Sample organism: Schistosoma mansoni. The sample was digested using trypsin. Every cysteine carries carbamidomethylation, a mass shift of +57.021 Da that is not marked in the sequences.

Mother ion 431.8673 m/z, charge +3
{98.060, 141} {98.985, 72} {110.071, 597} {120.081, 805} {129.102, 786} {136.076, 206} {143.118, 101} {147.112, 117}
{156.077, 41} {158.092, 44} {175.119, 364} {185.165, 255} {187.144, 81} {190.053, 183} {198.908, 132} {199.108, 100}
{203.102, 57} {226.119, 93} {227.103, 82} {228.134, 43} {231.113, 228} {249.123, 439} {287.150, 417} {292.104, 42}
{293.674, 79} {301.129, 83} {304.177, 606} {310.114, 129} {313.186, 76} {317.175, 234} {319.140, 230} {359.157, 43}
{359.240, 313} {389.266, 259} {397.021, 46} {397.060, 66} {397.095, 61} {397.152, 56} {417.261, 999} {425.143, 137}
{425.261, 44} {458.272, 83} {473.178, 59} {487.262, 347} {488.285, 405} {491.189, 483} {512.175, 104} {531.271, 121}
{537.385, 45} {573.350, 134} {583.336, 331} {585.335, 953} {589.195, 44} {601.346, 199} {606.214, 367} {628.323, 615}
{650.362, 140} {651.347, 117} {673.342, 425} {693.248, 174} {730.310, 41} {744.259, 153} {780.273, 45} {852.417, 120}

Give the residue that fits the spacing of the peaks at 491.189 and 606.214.
The observed gap, 115.025, agrees with the residue mass of asparagine (N) with deamidation, 115.027.

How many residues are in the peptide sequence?
Peptide length = 11 residues.

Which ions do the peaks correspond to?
{"319.140": "y2 +HY", "491.189": "y4 +GD", "606.214": "y5 +N(deam)", "693.248": "y6 +S", "780.273": "y7 +S", "304.177": "b2 +FR", "417.261": "b3 +L", "601.346": "b5 +PS", "301.129": "y2-H2O", "473.178": "y4-H2O", "589.195": "y5-NH3", "287.150": "b2-NH3", "583.336": "b5-H2O", "389.266": "a3", "573.350": "a5", "310.114": "internal GDH", "425.143": "internal N(deam)GDH", "110.071": "immonium H", "120.081": "immonium F", "136.076": "immonium Y"}

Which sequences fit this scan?
FRLPSSN(deam)GDHY
Match confidence: near certain

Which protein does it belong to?
Putative chloride intracellular channel (G4VGU2), residues 254 to 264.

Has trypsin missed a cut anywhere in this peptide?
Cleavage was missed after R2, for a total of 1.

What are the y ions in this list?
y2, y4, y5, y6 and y7.

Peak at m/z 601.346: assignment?
Ion: b5. m/z: 601.346. Corresponds to the first 5 residues (FRLPS), charge 1+.